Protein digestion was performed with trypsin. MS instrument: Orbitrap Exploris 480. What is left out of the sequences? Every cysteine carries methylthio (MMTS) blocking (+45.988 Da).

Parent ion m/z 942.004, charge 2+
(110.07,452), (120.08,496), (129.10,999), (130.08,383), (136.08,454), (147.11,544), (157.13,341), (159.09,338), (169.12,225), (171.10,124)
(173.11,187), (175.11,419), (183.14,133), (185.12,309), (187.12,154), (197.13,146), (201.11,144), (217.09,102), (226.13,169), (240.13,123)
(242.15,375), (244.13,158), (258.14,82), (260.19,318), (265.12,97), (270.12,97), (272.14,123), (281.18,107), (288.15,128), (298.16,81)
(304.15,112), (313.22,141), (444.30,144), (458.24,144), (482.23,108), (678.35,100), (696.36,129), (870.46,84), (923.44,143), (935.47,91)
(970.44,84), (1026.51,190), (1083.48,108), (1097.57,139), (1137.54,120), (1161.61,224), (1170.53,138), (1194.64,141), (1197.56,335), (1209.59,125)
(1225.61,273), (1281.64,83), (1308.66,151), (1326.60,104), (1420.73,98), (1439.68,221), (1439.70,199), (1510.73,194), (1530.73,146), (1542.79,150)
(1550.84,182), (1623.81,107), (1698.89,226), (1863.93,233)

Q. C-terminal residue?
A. It is lysine (K).

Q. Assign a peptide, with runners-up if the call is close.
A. AIGVSNFNHEQIEALLK (confidence 99%)

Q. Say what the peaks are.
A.
ion	m/z
imm. H	110.07
imm. F	120.08
y1	147.11
b3	242.15
int GVS	244.13
b9-NH3	923.44
y10	1194.64
b11	1197.56
b13	1439.68
b14	1510.73
y13	1542.79
b15	1623.81
y15	1698.89

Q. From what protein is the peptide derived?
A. aldose reductase (AKR1B1, A0AAD8DHP4, Acipenser oxyrinchus), residues 144 to 160.

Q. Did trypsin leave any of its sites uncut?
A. Zero missed sites.

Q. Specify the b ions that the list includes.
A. b3, b11, b13, b14 and b15.